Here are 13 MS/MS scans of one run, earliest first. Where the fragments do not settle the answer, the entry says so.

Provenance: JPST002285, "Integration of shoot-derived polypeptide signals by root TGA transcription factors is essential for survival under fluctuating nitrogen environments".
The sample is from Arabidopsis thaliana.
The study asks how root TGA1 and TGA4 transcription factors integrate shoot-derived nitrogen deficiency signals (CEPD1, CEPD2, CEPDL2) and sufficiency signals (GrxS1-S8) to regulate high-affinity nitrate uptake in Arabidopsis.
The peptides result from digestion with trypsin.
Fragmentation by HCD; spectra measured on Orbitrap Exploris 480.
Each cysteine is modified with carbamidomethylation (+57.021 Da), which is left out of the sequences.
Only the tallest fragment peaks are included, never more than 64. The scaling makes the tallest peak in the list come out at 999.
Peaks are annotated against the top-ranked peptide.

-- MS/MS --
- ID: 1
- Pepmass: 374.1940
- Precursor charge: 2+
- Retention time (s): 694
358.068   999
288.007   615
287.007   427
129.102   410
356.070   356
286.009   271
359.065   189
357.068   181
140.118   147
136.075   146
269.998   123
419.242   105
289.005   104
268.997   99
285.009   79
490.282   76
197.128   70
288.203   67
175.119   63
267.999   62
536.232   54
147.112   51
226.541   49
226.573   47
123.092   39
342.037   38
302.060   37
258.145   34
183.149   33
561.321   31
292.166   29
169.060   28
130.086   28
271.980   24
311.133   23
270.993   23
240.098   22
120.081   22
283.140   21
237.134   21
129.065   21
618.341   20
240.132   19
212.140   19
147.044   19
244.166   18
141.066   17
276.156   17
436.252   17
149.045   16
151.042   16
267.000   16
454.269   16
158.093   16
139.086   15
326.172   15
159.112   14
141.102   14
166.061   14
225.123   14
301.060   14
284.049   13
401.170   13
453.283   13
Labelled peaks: 158.093 y1-NH3 | 169.060 b2-H2O | 175.119 y1 | 237.134 y4-NH3++ | 240.098 b3-H2O | 288.203 y2 | 311.133 b4-H2O | 419.242 y3 | 490.282 y4 | 561.321 y5 | 618.341 y6
Match: EGAAMIR (prob. 90%)
Monoisotopic mass: 746.3745 Da
Precursor mass error: -1.4 ppm

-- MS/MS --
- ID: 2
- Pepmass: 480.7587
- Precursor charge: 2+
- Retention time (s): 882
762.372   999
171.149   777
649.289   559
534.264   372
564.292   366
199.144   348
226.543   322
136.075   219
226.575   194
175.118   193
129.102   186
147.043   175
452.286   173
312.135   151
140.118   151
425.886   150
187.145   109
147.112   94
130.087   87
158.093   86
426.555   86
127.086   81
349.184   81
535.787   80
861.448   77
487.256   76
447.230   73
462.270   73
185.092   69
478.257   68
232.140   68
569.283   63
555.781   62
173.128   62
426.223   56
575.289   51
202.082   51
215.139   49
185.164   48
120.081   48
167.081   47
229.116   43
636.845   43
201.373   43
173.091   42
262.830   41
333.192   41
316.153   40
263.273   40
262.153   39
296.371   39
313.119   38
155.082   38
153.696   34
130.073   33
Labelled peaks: 158.093 y1-NH3 | 171.149 a2 | 175.118 y1 | 199.144 b2 | 202.082 SN internal | 229.116 ID internal | 232.140 y2 | 333.192 y3 | 447.230 y4 | 534.264 y5 | 649.289 y6 | 762.372 y7 | 861.448 y8
Match: VVIDSNTGR (prob. 99%)
Monoisotopic mass: 959.5036 Da
Precursor mass error: -0.8 ppm

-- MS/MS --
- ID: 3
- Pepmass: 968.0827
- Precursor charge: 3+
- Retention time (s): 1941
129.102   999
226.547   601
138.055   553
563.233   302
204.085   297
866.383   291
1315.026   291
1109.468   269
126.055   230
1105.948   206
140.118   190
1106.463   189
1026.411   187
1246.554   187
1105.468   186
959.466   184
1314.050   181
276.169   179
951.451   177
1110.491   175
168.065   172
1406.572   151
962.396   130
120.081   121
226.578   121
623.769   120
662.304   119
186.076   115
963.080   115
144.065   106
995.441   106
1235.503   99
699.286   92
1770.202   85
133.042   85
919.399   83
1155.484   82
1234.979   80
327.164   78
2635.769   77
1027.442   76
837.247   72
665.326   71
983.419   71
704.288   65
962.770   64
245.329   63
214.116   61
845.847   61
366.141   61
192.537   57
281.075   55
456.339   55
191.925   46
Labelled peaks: 120.081 imm. F | 133.042 imm. C(cam) | 214.116 VGG internal | 276.169 b2 | 563.233 y5 | 623.769 y11++ | 662.304 y6 | 845.847 y15++ | 866.383 y8 | 962.396 prec-NH3+++ | 995.441 y9 | 1026.411 y18++ | 1105.468 y20++ | 1109.468 y10 | 1234.979 y22++ | 1246.554 y11 | 1314.050 y24++ | 1406.572 y12
Match: FKGTCVSASNCANVCHNEGFVGGNCR (prob. 90%)
Monoisotopic mass: 2901.2163 Da
Precursor mass error: +3.4 ppm

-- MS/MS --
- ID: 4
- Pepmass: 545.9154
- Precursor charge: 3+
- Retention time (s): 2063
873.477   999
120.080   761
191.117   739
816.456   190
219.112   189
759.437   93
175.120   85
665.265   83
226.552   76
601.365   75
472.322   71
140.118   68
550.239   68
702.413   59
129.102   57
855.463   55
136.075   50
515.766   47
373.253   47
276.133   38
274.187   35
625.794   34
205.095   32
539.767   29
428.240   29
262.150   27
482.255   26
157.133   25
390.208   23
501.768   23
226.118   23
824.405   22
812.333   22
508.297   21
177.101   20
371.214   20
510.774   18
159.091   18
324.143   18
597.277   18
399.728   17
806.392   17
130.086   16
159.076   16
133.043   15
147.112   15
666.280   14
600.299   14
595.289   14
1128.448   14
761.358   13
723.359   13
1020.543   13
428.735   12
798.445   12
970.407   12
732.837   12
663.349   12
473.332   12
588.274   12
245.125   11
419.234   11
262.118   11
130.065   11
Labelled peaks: 120.080 imm. F | 133.043 imm. C(cam) | 157.133 a2 | 159.091 imm. W | 175.120 y1 | 245.125 y2-NH3 | 262.150 y2 | 390.208 y3 | 550.239 y4 | 595.289 b5 | 665.265 y5 | 723.359 b7 | 806.392 b8-H2O | 812.333 y6 | 824.405 b8 | 970.407 y8
Match: LAWHSAGTFDCQSR (prob. 99%)
Monoisotopic mass: 1634.7260 Da
Precursor mass error: -1.0 ppm

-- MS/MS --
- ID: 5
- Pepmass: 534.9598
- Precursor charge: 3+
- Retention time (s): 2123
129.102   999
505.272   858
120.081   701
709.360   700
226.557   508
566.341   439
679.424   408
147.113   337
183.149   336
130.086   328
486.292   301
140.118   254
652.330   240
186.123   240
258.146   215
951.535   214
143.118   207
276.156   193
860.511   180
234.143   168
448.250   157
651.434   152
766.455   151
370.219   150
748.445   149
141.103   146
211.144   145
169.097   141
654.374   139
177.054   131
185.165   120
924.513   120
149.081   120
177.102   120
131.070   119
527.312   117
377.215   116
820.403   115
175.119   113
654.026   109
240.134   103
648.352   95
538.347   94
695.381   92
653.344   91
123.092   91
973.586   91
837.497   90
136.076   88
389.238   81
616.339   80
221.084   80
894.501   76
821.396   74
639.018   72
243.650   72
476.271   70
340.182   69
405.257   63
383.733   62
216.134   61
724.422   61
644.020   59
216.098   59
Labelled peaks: 120.081 imm. F | 175.119 y1 | 177.102 b3-NH3++ | 186.123 a2 | 216.098 SQ internal | 370.219 b3 | 377.215 y3 | 383.733 b7++ | 448.250 y4 | 476.271 b9++ | 505.272 y5 | 538.347 a5 | 566.341 b5 | 679.424 b6 | 695.381 y13++ | 709.360 y7 | 748.445 b7-H2O | 766.455 b7 | 951.535 b9
Match: NVRPVLSQGFGATTR (prob. 99%)
Monoisotopic mass: 1601.8638 Da
Precursor mass error: -3.9 ppm

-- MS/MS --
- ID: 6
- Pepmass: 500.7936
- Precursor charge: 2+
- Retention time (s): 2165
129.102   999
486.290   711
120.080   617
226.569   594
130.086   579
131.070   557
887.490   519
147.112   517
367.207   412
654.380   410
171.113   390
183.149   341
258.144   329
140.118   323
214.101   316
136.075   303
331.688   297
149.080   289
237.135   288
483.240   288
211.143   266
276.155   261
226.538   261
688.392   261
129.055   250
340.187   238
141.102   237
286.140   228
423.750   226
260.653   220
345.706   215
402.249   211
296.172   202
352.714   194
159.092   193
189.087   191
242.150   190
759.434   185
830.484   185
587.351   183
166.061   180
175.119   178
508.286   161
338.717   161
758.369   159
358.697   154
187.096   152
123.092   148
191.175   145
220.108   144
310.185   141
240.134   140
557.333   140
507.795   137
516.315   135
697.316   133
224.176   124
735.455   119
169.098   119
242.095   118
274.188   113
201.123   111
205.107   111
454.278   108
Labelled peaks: 171.113 b2 | 175.119 y1 | 242.150 b3 | 274.188 y2 | 516.315 y4 | 587.351 y5 | 688.392 y6 | 759.434 y7 | 887.490 y9
Match: IGAATALEVR (prob. 90%)
Monoisotopic mass: 999.5713 Da
Precursor mass error: +1.4 ppm

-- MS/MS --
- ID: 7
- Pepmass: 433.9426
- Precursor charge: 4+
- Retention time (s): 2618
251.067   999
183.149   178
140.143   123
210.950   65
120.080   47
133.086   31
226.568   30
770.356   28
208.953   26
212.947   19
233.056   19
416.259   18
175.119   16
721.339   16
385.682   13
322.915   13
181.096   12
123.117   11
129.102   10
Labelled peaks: 120.080 imm. F | 175.119 y1 | 721.339 y5
Match: CSGDHADVAVDFFHR (prob. 60%)

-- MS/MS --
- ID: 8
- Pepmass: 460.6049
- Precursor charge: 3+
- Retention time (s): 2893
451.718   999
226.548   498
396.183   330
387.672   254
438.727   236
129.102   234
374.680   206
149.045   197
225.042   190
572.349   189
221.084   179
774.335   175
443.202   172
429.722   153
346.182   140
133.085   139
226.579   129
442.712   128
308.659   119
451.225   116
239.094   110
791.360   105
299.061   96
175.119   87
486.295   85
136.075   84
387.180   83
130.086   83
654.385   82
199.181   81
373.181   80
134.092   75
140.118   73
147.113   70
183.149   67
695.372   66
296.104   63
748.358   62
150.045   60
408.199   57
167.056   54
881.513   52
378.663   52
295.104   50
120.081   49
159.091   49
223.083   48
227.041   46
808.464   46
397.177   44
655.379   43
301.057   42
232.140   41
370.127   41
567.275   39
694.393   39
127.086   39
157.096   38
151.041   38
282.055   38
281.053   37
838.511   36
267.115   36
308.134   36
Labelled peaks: 175.119 y1 | 232.140 y2 | 346.182 y3 | 572.349 y5 | 695.372 b7 | 808.464 b8
Match: KLPSPDGILINGR (prob. 90%)
Monoisotopic mass: 1378.7932 Da
Precursor mass error: -0.3 ppm

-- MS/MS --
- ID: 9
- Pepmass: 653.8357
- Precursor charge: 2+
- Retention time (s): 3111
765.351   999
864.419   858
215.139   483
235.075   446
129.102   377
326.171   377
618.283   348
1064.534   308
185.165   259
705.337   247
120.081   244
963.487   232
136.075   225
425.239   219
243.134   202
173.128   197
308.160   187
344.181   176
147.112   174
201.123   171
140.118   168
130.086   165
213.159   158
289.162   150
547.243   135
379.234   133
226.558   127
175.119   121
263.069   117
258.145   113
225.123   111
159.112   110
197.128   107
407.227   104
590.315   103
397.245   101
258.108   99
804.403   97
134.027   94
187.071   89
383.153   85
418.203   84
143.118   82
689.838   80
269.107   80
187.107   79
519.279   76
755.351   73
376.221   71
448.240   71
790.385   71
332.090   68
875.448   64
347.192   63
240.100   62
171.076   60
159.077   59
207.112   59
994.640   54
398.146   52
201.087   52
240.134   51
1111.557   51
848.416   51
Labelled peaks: 120.081 imm. F | 173.128 TV-CO internal | 175.119 y1 | 201.087 AE internal | 201.123 TV internal | 215.139 a2 | 225.123 b2-H2O | 243.134 b2 | 289.162 y2 | 326.171 b3-H2O | 344.181 b3 | 418.203 y3 | 425.239 b4-H2O | 547.243 y4 | 618.283 y5 | 765.351 y6 | 864.419 y7 | 963.487 y8 | 1064.534 y9
Match: ELTVVFAEENR (prob. 99%)
Monoisotopic mass: 1305.6565 Da
Precursor mass error: +0.3 ppm

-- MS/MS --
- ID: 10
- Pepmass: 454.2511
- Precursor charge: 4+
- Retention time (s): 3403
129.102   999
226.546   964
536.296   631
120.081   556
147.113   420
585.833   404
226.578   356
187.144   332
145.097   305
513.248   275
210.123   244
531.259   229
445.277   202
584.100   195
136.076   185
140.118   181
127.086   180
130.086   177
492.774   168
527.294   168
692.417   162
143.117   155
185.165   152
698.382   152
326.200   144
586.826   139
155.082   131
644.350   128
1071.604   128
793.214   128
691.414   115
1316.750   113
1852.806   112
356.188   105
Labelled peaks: 120.081 imm. F | 129.102 y1-H2O | 130.086 y1-NH3 | 145.097 a2 | 147.113 y1 | 155.082 b2-H2O | 492.774 y8++ | 513.248 b6-H2O | 527.294 y9-H2O++ | 531.259 b6 | 536.296 y9++ | 585.833 y10++ | 644.350 b7 | 698.382 y5 | 1071.604 y9
Match: TAGPFGIVSGTKFEFKK (prob. 90%)
Monoisotopic mass: 1812.9774 Da
Precursor mass error: -1.2 ppm

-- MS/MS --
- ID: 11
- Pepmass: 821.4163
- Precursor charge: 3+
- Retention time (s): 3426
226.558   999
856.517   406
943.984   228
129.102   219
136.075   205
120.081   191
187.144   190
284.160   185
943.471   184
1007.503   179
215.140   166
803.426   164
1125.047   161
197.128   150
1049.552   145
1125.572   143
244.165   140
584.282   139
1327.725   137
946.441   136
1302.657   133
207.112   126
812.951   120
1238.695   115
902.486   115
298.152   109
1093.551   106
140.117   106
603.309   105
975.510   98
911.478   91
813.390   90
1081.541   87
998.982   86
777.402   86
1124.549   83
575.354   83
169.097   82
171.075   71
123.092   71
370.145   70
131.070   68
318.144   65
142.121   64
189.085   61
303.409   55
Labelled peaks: 120.081 imm. F | 187.144 a2 | 197.128 b2-H2O | 215.140 b2 | 284.160 b3-H2O | 575.354 y5 | 603.309 y11++ | 856.517 y8 | 911.478 y18-CH4SO++ | 943.471 y18++ | 998.982 y19-NH3++ | 1007.503 y19++ | 1124.549 y21++ | 1125.047 y21++ isotope | 1302.657 y12
Match: ITSFQGTGRPDPSM(+15.99)DPALVTSLR (prob. 90%)
Monoisotopic mass: 2461.2271 Da
Precursor mass error: -0.0 ppm

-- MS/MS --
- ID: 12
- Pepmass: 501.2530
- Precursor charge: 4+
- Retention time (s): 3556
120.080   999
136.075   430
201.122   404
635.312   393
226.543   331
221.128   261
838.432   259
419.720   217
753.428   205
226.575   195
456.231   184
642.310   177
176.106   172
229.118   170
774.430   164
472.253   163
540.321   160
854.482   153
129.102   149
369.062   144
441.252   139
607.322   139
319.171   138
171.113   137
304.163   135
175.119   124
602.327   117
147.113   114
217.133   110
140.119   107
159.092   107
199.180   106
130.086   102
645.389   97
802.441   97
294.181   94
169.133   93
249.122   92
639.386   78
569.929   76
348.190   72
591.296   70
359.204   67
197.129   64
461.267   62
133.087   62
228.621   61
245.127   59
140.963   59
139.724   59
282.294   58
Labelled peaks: 120.080 b2-NH3++ | 136.075 imm. Y | 159.092 imm. W | 169.133 PV-CO internal | 171.113 GL internal | 175.119 y1 | 197.129 PV internal | 201.122 LD-CO internal | 228.621 y4++ | 229.118 LD internal | 245.127 y2-NH3 | 319.171 y3 | 419.720 y7++ | 456.231 y4 | 472.253 b4 | 607.322 a5 | 635.312 b5 | 642.310 y5 | 838.432 y7
Match: VRDTYPFGLDPVWHGSR (prob. 90%)
Monoisotopic mass: 2000.9857 Da
Precursor mass error: -1.4 ppm

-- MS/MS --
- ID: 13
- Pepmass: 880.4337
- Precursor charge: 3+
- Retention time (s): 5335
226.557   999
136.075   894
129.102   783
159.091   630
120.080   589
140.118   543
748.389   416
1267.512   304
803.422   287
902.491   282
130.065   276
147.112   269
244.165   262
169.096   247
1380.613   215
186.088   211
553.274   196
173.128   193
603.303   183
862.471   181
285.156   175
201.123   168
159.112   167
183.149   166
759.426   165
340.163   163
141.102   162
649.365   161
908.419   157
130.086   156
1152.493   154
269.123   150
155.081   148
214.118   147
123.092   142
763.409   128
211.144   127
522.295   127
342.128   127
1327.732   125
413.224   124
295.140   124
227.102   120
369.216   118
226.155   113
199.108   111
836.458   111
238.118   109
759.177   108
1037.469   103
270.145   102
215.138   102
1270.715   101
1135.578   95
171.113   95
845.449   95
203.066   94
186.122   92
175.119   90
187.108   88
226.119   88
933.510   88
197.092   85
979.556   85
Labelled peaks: 120.080 imm. F | 129.102 y1-H2O | 130.086 y1-NH3 | 147.112 y1 | 186.122 a2 | 197.092 b2-NH3 | 214.118 b2 | 269.123 NPG internal | 285.156 VGQ internal | 340.163 PGNA internal | 342.128 PED internal | 522.295 y4 | 553.274 b6 | 748.389 y6 | 763.409 b8 | 845.449 b9-NH3 | 862.471 b9 | 908.419 y7 | 1037.469 y8 | 1152.493 y9 | 1267.512 y10 | 1380.613 y11
Match: VNPGNAPLVVGQLLDDECPEDFIK (prob. 90%)
Monoisotopic mass: 2638.2949 Da
Precursor mass error: -5.9 ppm